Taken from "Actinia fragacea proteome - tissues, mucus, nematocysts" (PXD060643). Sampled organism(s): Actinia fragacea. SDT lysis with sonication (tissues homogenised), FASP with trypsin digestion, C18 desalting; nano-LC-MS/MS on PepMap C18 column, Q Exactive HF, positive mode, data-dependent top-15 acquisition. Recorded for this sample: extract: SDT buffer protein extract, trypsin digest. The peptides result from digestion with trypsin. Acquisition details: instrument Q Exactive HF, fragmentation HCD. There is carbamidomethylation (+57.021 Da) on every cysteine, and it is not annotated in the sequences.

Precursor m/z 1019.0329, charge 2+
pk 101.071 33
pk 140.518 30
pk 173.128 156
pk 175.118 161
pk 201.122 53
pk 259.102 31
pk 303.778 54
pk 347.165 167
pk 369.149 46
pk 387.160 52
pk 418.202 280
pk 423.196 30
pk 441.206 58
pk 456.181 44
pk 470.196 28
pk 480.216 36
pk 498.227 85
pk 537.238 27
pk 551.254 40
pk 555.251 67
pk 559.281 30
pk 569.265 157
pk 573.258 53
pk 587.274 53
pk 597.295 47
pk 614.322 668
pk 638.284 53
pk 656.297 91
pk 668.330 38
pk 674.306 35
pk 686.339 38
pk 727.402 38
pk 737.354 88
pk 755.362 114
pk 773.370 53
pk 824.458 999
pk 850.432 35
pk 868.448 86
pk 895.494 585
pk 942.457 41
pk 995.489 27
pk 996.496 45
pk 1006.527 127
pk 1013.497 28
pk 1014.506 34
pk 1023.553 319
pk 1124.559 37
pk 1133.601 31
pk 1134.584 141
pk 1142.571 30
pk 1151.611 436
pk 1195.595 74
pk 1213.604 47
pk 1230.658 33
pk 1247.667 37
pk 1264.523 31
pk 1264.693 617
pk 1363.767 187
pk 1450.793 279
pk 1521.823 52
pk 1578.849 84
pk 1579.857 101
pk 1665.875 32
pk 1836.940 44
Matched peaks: 175.12 y1 +R | 347.17 y3 +GD | 418.20 y4 +A | 614.32 y6 +PV | 727.40 y7 +L | 824.46 y8 +P | 895.49 y9 +A | 1023.55 y10 +Q | 1151.61 y11 +Q | 1264.69 y12 +L | 1363.77 y13 +V | 1450.79 y14 +S | 1521.82 y15 +A | 1578.85 y16 +G | 1665.88 y17 +S | 1836.94 y20 +GGG | 201.12 b2 +TV | 587.27 b8 | 674.31 b9 +S | 773.37 b10 +V | 1014.51 b12 +LQ | 1142.57 b13 +Q | 1213.60 b14 +A | 597.30 y6-NH3 | 1006.53 y10-NH3 | 1133.60 y11-H2O | 1134.58 y11-NH3 | 1247.67 y12-NH3 | 441.21 b6-H2O | 498.23 b7-H2O | 569.27 b8-H2O | 656.30 b9-H2O | 755.36 b10-H2O | 868.45 b11-H2O | 996.50 b12-H2O | 1124.56 b13-H2O | 1195.60 b14-H2O | 173.13 a2 | 559.28 a8 | 259.10 int(GGGS) | 101.07 Q immonium | 1579.86 y16 iso1
What it could be:
  TVGGGSGASVLQQAPLPVAGDR 0.99
Calculated monoisotopic mass: 2036.0651 Da
Intensity explained: 88%
Backbone bonds with an ion: 16 of 21
Residues whose order the peaks leave open: T1-V2, P17-V18, G20-D21